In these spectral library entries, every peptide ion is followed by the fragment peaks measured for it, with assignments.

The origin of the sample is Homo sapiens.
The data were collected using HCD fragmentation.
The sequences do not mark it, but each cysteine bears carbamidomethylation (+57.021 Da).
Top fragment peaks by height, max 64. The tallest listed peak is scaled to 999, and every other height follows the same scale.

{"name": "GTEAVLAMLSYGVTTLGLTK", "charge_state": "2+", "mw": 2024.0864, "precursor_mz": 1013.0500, "msms": [[129.103, 134, "y1-H2O"], [130.086, 68, "y1-NH3"], [141.066, 57, "b2-H2O"], [147.113, 137, "y1"], [159.077, 52, "b2"], [201.087, 87, "int. EA"], [230.150, 67, "y2-H2O"], [248.161, 348, "y2"], [270.109, 78, "b3-H2O"], [272.162, 49, "int. TLG"], [288.120, 43, "b3"], [341.146, 99, "b4-H2O"], [359.156, 170, "b4"], [361.245, 267, "y3"], [413.200, 47], [418.267, 772, "y4"], [422.205, 50], [427.219, 45], [430.233, 63, "a5"], [440.215, 220, "b5-H2O"], [454.226, 59], [458.226, 119, "b5"], [511.253, 80], [526.288, 88], [529.257, 58], [531.352, 212, "y5"], [543.316, 49, "a6"], [553.300, 226, "b6-H2O"], [571.310, 115, "b6"], [597.321, 65], [606.322, 48], [614.354, 64, "a7"], [624.337, 267, "b7-H2O"], [632.399, 350, "y6"], [642.351, 208, "b7"], [674.327, 48], [690.314, 62], [711.378, 43], [728.372, 59], [733.447, 454, "y7"], [755.371, 202, "b8-H2O"], [773.387, 262, "b8"], [787.414, 54], [803.401, 53], [832.516, 270, "y8"], [842.419, 57], [860.423, 53], [868.461, 206, "b9-H2O"], [874.432, 182], [886.472, 161, "b9"], [889.537, 999, "y9"], [955.498, 113, "b10-H2O"], [956.483, 67], [973.506, 97, "b10"], [1005.477, 71], [1052.601, 548, "y10"], [1118.553, 43, "b11-H2O"], [1121.624, 42, "y11-H2O"], [1139.633, 749, "y11"], [1252.719, 318, "y12"], [1383.759, 202, "y13"], [1454.800, 136, "y14"], [1567.899, 89], [1568.881, 75]]}
ID confidence: near certain

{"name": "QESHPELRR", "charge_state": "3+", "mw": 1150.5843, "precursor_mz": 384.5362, "msms": [[110.072, 171, "Imm-H"], [112.088, 19, "Imm-R-NH3"], [167.082, 20], [175.119, 162, "y1"], [179.093, 27], [195.076, 41], [197.104, 78, "int. SH-CO"], [199.108, 26, "int. PE-CO"], [207.088, 17, "int. SH-H2O"], [208.072, 24], [212.104, 85], [213.088, 32], [218.602, 46], [222.656, 353, "y3^2"], [225.099, 106, "int. SH"], [227.103, 37, "int. PE"], [230.115, 20, "a2"], [240.099, 54, "b2-H2O"], [241.082, 36, "b2-NH3"], [253.167, 25], [269.825, 75, "y6^3"], [287.178, 25, "y4^2"], [288.204, 22], [298.835, 68, "y7^3"], [317.693, 22], [326.699, 20, "y5-H2O^2"], [327.132, 35, "b3-H2O"], [327.191, 95, "y5-NH3^2"], [335.704, 999, "y5^2"], [366.854, 17], [372.529, 41], [372.859, 122], [378.533, 606, "p-H2O^3"], [378.864, 783, "p-NH3^3"], [395.724, 18, "y6-NH3^2"], [404.234, 99, "y6^2"], [419.169, 52], [427.282, 31, "y3-NH3"], [436.197, 37], [437.179, 148], [438.746, 30, "y7-H2O^2"], [439.239, 18, "y7-NH3^2"], [444.305, 29, "y3"], [446.179, 17], [447.165, 32], [447.750, 251, "y7^2"], [461.239, 24], [464.192, 50, "b4-H2O"], [465.176, 80, "b4-NH3"], [480.239, 21, "b8-H2O^2"], [480.737, 25], [489.739, 23], [496.289, 40, "int. PELR"], [503.266, 26, "y8-H2O^2"], [512.271, 74, "y8^2"], [514.299, 63], [556.321, 41, "y4-NH3"], [559.279, 18], [567.786, 30], [573.345, 16, "y4"], [610.367, 19], [653.375, 62, "y5-NH3"], [670.400, 86, "y5"], [691.270, 39, "b6-NH3"]]}
ID confidence: near certain

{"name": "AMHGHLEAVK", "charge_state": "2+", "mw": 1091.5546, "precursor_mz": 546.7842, "msms": [[110.071, 386, "Imm-H"], [120.081, 34], [127.086, 212], [128.107, 29], [129.066, 29], [129.102, 340, "y1-H2O"], [130.086, 271, "y1-NH3"], [136.075, 54], [147.112, 495, "y1"], [155.081, 29], [173.128, 49], [175.089, 189, "a2"], [175.118, 149], [182.532, 27], [191.976, 27], [195.086, 159, "int. HG"], [201.122, 35], [230.077, 41], [244.126, 32], [246.179, 143, "y2"], [262.111, 34], [275.182, 34], [290.144, 53], [308.169, 53, "int. GHL"], [314.137, 46], [317.217, 201, "y3"], [322.131, 153, "b3-H2O"], [323.157, 158], [338.181, 82], [340.141, 183, "b3"], [374.145, 38], [388.676, 140, "b7^2"], [424.196, 263, "b8^2"], [445.744, 999, "y8^2"], [459.736, 57], [463.658, 41], [478.257, 39], [487.194, 40], [493.743, 46], [506.227, 67, "a5"], [511.260, 58, "y9^2"], [521.287, 56], [529.266, 72], [534.218, 150, "b5"], [537.777, 45, "p-H2O^2"], [550.296, 48], [559.346, 75, "y5"], [607.315, 172], [632.298, 72], [645.306, 175], [647.305, 83, "b6"], [686.347, 49], [696.399, 189, "y6"], [743.320, 76], [744.367, 149], [753.424, 635, "y7"], [761.361, 65], [776.341, 212, "b7"], [847.387, 345, "b8"], [890.477, 274, "y8"], [891.382, 160], [892.397, 73], [946.451, 249, "b9"], [947.470, 67]]}
ID confidence: near certain

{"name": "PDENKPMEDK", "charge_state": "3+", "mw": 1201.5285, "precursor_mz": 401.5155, "msms": [[110.071, 76], [129.093, 45], [129.102, 730, "y1-H2O"], [130.086, 322, "y1-NH3"], [147.112, 325, "y1"], [154.086, 74], [157.097, 60], [169.097, 42], [175.107, 56], [175.120, 51], [181.060, 50], [185.092, 201, "a2"], [185.114, 125], [197.128, 58], [201.105, 60, "int. PM-CO"], [208.107, 43], [209.092, 79], [213.087, 300, "b2"], [213.123, 63], [213.993, 58], [217.082, 225, "int. DE-CO"], [226.118, 392], [229.100, 149, "int. PM"], [239.091, 71], [239.161, 54], [243.145, 53, "int. NK"], [245.077, 244, "int. DE"], [262.139, 438, "y2"], [275.118, 215], [284.124, 250, "b5-NH3^2"], [295.103, 119], [302.133, 44], [310.141, 334, "y5^2"], [313.115, 41], [337.149, 146], [342.129, 169, "b3"], [358.139, 222], [359.114, 43], [371.726, 60], [373.171, 163, "y3-H2O"], [391.181, 173, "y3"], [395.847, 47], [396.186, 50], [407.342, 65], [456.172, 56, "b4"], [467.935, 43], [473.167, 237, "int. PMED"], [486.725, 64, "y8-H2O^2"], [491.182, 67], [495.729, 60, "y8^2"], [522.222, 347, "y4"], [538.232, 47], [544.732, 74, "y9-NH3^2"], [553.245, 306, "y9^2"], [600.261, 69], [601.264, 121, "y5-H2O"], [619.275, 999, "y5"], [675.328, 66], [701.318, 51], [747.370, 49, "y6"], [844.371, 42], [845.374, 49], [861.406, 69, "y7"], [959.373, 45]]}
ID confidence: near certain